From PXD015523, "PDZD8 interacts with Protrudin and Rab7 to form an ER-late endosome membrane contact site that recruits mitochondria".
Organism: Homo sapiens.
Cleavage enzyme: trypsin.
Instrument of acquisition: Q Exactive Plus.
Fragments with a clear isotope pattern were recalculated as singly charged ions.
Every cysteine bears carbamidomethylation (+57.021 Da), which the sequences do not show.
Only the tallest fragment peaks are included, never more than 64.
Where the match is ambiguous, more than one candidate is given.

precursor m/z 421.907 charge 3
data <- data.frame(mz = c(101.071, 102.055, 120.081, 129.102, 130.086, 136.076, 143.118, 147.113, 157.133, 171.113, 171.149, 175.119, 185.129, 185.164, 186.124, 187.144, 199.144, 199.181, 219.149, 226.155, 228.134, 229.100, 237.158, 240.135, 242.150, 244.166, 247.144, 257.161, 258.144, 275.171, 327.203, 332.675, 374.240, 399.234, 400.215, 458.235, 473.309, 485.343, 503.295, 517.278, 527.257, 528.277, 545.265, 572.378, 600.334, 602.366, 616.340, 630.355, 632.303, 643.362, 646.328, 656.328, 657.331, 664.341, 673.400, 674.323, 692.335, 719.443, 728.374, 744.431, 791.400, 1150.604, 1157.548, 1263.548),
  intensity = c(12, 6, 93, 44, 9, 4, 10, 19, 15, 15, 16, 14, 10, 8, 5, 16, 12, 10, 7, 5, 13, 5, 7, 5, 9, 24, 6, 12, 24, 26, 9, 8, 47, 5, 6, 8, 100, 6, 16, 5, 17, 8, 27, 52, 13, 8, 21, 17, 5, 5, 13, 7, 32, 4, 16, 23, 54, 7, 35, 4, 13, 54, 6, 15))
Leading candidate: GKGASGSFVVVQK (99%)
Modified residues: none | Formula: C56H94N16O17 | Calculated mass: 1262.6983 Da | Share of listed intensity explained: 59% | Bond coverage: 8 of 12 | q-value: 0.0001 | Protein's organism: Homo sapiens
Peak labels: 473.309 y4+ | 120.081 F immonium | 692.335 b8+ | 572.378 y5+ | 374.240 y3+ | 129.102 y1-H2O+ | 545.265 b7+ | 275.171 y2+ | 258.144 y2-NH3+ | 674.323 b8-H2O+ | 147.113 y1+ | 527.257 b7-H2O+ | 171.149 internal VV-CO | 228.134 internal VQ | 791.400 b9+ | 101.071 Q immonium | 257.161 y2-H2O+ | 199.144 internal VV | 130.086 y1-NH3+ | 327.203 internal VVQ | 458.235 b6+ | 219.149 internal FV-CO | 237.158 y4++ | 719.443 y6+ | 247.144 internal FV | 186.124 b2+ | 664.341 a8+